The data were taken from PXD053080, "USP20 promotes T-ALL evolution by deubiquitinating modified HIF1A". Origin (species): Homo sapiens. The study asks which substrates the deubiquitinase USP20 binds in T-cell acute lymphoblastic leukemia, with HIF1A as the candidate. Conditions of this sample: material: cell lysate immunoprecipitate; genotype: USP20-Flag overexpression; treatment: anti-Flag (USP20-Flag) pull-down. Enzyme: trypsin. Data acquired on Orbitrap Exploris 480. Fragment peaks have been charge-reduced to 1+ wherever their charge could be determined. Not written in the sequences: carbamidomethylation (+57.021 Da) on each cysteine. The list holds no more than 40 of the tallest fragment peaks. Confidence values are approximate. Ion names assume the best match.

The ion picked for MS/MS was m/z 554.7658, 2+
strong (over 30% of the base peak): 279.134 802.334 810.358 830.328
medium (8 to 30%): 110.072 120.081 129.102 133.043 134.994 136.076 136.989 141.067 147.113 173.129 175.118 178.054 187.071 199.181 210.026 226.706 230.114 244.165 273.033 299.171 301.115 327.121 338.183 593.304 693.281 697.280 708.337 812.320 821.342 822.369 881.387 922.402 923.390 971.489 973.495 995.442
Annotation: 175.118 = y1 +R | 338.183 = y2 +Y | 697.280 = y5 +DED | 810.358 = y6 +L | 995.442 = y8 +GQ | 299.171 = b3 +LGQ | 136.076 = immonium Y
Shortlist:
1. LGQLDEDYR: 99%
Modified residues: none
Formula: C47H73N13O18
Calculated mass: 1107.5197 Da
Explained intensity: 17%
Backbone bonds with an ion: 5 of 8
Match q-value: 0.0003
Taxon: Homo sapiens
Precursor neutral mass: 1107.517 Da
Cleavage: one end was not made by the enzyme
Stretches of unproven order: G2-Q3, D5-D7